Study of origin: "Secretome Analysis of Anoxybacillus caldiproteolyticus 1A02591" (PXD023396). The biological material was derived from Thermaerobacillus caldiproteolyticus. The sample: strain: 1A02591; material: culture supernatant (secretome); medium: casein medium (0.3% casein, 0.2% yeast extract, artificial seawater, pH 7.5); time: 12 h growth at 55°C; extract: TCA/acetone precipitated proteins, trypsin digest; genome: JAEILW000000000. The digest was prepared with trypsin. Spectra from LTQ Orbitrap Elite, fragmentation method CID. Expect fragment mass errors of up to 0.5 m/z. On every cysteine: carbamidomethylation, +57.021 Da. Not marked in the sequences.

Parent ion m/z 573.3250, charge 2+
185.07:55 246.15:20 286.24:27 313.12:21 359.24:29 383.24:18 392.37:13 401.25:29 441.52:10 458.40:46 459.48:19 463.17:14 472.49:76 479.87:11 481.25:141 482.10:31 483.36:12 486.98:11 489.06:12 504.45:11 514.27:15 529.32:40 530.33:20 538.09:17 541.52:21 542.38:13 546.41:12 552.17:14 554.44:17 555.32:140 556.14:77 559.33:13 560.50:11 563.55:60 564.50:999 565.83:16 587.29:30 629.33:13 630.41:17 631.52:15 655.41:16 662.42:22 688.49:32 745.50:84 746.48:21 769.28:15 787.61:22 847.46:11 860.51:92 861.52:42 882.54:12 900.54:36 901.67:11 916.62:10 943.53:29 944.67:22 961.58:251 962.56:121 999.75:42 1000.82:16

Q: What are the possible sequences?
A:
#1 ALTDGTEVIVK: 0.99

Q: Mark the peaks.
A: y2 = 246.15 | y3 = 359.24 | y4 = 458.40 | y5 = 587.29 | y7 = 745.50 | y8 = 860.51 | y9 = 961.58 | y9^2 = 481.25 | b2 = 185.07 | b3 = 286.24 | b4 = 401.25 | b9 = 900.54 | y9-H2O = 943.53 | prec-H2O^2 = 564.50 | y4+i = 459.48 | y7+i = 746.48 | y8+i = 861.52 | b9+i = 901.67 | y9-H2O+i = 944.67 | y9+i = 962.56

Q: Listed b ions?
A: b2, b3, b4 and b9.

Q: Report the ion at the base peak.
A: The ion observed at m/z 564.50 is prec-H2O^2. It represents the whole peptide after loss of water.

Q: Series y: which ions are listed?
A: y2, y3, y4, y5, y7, y8 and y9.